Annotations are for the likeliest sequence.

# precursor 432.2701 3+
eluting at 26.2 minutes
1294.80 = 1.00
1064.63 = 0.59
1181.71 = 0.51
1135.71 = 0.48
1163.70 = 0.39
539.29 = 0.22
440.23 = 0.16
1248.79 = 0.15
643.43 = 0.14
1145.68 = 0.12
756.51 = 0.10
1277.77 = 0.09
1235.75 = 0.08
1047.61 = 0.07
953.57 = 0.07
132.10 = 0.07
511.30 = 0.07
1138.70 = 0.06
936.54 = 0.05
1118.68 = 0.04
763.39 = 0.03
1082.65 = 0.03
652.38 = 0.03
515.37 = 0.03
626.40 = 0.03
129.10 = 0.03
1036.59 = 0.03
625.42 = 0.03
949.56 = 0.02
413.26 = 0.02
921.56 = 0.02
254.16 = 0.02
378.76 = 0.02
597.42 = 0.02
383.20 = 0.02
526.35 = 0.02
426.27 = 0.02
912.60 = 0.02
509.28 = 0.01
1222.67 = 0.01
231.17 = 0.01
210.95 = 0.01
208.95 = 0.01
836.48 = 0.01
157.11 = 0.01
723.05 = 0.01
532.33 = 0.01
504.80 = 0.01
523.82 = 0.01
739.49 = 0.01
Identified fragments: 132.10 (y1), 231.17 (y2), 515.37 (y4), 643.43 (y5), 756.51 (y6), 378.76 (y6(2+)), 912.60 (y8), 1138.70 (y10), 254.16 (b2), 440.23 (b4), 539.29 (b5), 652.38 (b6), 936.54 (b8), 1064.63 (b9), 1163.70 (b10), 626.40 (y5-17), 739.49 (y6-17), 1047.61 (b9-17), 523.82 (b9-18(2+)), 511.30 (a5), 1135.71 (a10), 426.27 (p-18(3+)), 1294.80 (p), 413.26 (int(QRK)), 526.35 (int(LQRK))
Peptide call: RPEGVLQRKVL
ID confidence: firm
Mods: none | Calculated monoisotopic mass: 1293.7881 Da | Error: +0.3 ppm | Share of listed intensity explained: 72% | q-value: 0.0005 | From protein: Peroxisome proliferator-activated receptor gamma coactivator 1-beta (PPARGC1B, Q86YN6) | Precursor neutral mass: 1293.788 Da | Residues whose order the peaks leave open: none

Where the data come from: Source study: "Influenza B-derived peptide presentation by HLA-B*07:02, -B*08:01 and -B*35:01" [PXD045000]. The analysed material came from Homo sapiens. Conditions of this sample: strain: C1R.B*07:02; material: B-lymphoblastoid cells; genotype: transfected with HLA-B*07:02; treatment: uninfected; extract: HLA class I peptides immunopurified with W6/32 antibody; fraction: pool 5. Data were acquired on peptides that had not been treated with a protease. Instrument of acquisition: Q Exactive.